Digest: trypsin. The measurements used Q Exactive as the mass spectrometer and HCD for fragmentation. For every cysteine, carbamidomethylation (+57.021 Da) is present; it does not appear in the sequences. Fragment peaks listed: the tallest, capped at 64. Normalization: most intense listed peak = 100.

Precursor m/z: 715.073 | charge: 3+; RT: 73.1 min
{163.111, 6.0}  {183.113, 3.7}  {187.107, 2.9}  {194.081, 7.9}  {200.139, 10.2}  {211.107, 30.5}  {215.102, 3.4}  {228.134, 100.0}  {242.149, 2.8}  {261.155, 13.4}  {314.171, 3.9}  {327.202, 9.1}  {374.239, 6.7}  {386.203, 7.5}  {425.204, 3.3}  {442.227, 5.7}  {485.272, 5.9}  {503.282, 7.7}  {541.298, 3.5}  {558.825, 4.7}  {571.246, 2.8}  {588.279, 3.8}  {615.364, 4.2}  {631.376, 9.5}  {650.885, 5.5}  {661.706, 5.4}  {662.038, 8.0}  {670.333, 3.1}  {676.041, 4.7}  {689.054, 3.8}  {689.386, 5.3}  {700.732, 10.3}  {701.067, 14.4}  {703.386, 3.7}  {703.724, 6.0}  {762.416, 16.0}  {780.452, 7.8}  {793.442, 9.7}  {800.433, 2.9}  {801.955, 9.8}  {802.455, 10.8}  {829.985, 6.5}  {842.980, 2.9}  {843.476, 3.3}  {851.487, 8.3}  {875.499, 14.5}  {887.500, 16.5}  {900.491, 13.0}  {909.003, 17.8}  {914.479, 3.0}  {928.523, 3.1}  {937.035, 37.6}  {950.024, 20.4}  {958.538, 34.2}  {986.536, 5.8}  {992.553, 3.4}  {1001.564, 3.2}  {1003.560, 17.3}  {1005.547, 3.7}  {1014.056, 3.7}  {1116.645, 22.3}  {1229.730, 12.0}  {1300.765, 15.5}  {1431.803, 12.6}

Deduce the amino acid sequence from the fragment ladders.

Charge 3+ and m/z 715.073 put the neutral mass of the precursor at 2142.197 Da.

From a start of water plus a proton (19.018), the y ions read from the C-terminal end:
y2 261.155: +242.137 = possibly E + L/I, or K + N (order not shown)
y3 374.239: +113.084 = L/I
y4 503.282: +129.043 = E
y5 631.376: +128.094 = K
y6 762.416: +131.040 = M
y7 875.499: +113.083 = L/I
y8 1003.560: +128.061 = Q
y9 1116.645: +113.085 = L/I
y10 1229.730: +113.085 = L/I
y11 1300.765: +71.035 = A
y12 1431.803: +131.038 = M
MH+ exceeds the last y ion by 711.40, corresponding to a gap of unknown composition

The b ladder begins at 1.007 (a proton) and is read from the N-terminus:
b2 228.134: +227.127 = possibly A + R, or L/I + N, or Q + V (order not shown)
b3 327.202: +99.068 = V
b4 442.227: +115.025 = D
b5 541.298: +99.071 = V
b ion 914.479: +373.181 = a gap of unknown composition

From b 541.298, y 1431.803 and the neutral mass: 171.11 = K(+43.01)

That gives [227.127 Da]VDVK[+43.0058]MALLQLMKEL[242.137 Da]; these steps do not settle the rest. Any L could be I.

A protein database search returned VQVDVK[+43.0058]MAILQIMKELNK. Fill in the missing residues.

227.127 = VQ (calculated 227.127)
242.137 = NK (calculated 242.138)
Calculated mass 2142.190 Da; observed 2142.197 Da.

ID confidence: 0.90
Peaks accounted for:
- VD-28 internal, 187.107
- a2, 200.139
- b2-17, 211.107
- VD internal, 215.102
- b2, 228.134
- LQ internal, 242.149
- y2, 261.155
- VDV internal, 314.171
- b3, 327.202
- y3, 374.239
- DVK[+43.0058] internal, 386.203
- b4-17, 425.204
- b4, 442.227
- y4-18, 485.272
- y4, 503.282
- b5, 541.298
- y9^2, 558.825
- y10^2, 615.364
- y5, 631.376
- y11^2, 650.885
- y6, 762.416
- y13-17^2, 793.442
- y13^2, 801.955
- y13^2 iso1, 802.455
- y14-17^2, 842.980
- y14-17^2 iso1, 843.476
- y14^2, 851.487
- y7, 875.499
- y15-17^2, 900.491
- y15^2, 909.003
- b8, 914.479
- y16-17^2, 950.024
- y16^2, 958.538
- y8-17, 986.536
- y8, 1003.560
- y17-17^2, 1014.056
- y9, 1116.645
- y10, 1229.730
- y11, 1300.765
- y12, 1431.803